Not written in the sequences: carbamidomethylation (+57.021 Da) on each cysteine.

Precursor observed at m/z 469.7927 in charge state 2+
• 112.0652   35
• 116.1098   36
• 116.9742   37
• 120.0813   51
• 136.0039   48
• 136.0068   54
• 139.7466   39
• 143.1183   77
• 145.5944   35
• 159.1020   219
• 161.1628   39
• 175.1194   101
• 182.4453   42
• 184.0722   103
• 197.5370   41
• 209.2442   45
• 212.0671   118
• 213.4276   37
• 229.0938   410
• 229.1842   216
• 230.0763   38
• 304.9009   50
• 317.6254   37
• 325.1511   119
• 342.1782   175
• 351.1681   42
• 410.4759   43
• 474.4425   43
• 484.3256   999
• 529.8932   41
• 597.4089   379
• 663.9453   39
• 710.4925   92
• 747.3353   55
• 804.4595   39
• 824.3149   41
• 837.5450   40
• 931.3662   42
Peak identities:
| m/z | ion |
|---|---|
| 175.1194 | y1 |
| 484.3256 | y4 |
| 597.4089 | y5 |
| 710.4925 | y6 |
| 229.0938 | b2 |
| 342.1782 | b3 |
| 212.0671 | b2-NH3 |
| 325.1511 | b3-NH3 |
Proposed peptide: NNLIPIVR
Estimated confidence: 99%
Mods: none | Molecular formula: C42H75N13O11 | Mass error: -0.1 ppm | Share of listed intensity explained: 58% | Cleavages seen: 4 of 7 | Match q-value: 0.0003 | From protein: Electroneutral sodium bicarbonate exchanger 1 (Slc4a8, Q8JZR6) | Protein positions: 229-236 | Measured neutral mass: 937.571 Da

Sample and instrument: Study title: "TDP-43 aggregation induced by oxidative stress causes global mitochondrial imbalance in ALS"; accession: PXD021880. The biological source of the sample is Mus musculus. The proteins had been digested by trypsin. Data acquired on Q Exactive HF. Note that fragments of known charge are reported as if singly charged.